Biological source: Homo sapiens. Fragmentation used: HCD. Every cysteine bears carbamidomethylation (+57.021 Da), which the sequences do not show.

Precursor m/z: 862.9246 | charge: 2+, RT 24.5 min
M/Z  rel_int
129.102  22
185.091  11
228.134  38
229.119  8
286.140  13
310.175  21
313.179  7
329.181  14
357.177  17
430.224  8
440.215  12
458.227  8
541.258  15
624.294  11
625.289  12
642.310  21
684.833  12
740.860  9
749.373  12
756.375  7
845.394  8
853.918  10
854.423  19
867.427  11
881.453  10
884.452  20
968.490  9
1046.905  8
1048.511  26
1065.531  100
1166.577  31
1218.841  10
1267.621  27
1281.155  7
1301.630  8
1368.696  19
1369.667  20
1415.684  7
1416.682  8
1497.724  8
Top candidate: AGVETTTPSKQSNNKY
Probability: 99%
PTMs: none; Formula: C72H117N21O28; Theoretical neutral mass: 1723.8377 Da; Mass error: -1.8 ppm; Bonds covered: 10 of 15; Neutral mass: 1723.835 Da
Labelled peaks:
| m/z | ion |
|---|---|
| 310.175 | y2 |
| 625.289 | y5 |
| 881.453 | y7 |
| 968.490 | y8 |
| 1065.531 | y9 |
| 1166.577 | y10 |
| 1267.621 | y11 |
| 1368.696 | y12 |
| 684.833 | y12++ |
| 1497.724 | y13 |
| 749.373 | y13++ |
| 228.134 | b3 |
| 357.177 | b4 |
| 458.227 | b5 |
| 1301.630 | b13 |
| 1415.684 | b14 |
| 1048.511 | y9-NH3 |
| 740.860 | y13-NH3++ |
| 440.215 | b5-H2O |
| 541.258 | b6-H2O |
| 642.310 | b7-H2O |
| 329.181 | a4 |
| 853.918 | precursor-H2O++ |
| 854.423 | precursor-NH3++ |
| 185.091 | int(PS) |
| 229.119 | int(VE) |
| 286.140 | int(GVE) |
| 1416.682 | b14 isotope |